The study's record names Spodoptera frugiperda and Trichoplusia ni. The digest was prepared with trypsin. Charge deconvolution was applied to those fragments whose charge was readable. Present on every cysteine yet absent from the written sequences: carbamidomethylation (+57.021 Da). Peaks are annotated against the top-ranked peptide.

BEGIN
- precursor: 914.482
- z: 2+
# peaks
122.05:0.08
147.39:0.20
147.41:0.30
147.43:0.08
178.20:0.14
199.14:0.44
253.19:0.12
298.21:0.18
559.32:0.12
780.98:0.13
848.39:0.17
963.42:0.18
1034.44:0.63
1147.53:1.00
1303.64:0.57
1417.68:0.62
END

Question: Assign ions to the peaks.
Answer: 199.14 is b2, 298.21 is b3, 559.32 is y5, 848.39 is y7, 963.42 is y8, 1034.44 is y9, 1147.53 is y10, 1303.64 is y12, 1417.68 is y13

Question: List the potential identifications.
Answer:
1. VVVLNGVLADECPTSVR, probability 0.99